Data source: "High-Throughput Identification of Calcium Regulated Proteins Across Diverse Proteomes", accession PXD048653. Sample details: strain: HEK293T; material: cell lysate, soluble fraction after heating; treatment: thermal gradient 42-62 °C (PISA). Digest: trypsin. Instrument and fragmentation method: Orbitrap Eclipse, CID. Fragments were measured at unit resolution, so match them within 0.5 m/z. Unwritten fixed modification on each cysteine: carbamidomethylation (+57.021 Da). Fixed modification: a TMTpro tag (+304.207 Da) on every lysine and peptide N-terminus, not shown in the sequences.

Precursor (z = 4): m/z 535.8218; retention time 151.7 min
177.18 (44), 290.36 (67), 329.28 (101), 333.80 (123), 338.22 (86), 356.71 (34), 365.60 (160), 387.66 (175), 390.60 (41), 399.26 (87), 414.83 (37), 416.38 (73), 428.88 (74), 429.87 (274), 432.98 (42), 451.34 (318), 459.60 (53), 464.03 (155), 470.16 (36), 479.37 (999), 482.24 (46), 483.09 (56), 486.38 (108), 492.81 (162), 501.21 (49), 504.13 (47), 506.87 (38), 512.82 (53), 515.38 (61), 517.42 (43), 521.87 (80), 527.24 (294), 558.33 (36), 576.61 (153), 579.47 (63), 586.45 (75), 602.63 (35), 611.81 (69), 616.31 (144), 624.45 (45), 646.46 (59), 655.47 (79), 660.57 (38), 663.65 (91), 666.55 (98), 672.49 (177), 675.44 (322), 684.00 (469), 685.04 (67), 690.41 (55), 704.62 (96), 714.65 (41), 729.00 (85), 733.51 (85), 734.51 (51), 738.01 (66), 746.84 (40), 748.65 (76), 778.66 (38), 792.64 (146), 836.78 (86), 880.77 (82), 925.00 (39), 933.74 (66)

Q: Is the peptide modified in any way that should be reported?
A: No, none to report.

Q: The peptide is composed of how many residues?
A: Residues: 15.

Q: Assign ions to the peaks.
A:
451.34	y1
579.47	y2
666.55	y3
333.80	y3++
399.26	y4++
576.61	y7++
655.47	y9++
684.00	y10++
733.51	y11++
517.42	b2
675.44	b4
616.31	b10++
672.49	b11++
738.01	b12++
586.45	b3-H2O
486.38	b8-H2O++
663.65	b11-H2O++
729.00	b12-H2O++
836.78	b14-H2O++

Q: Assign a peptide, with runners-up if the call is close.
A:
1) VLSAVGSAQLLMSQK 99%

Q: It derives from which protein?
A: Disks large-associated protein 4 (DLGAP4, Q9Y2H0), residues 842 to 856.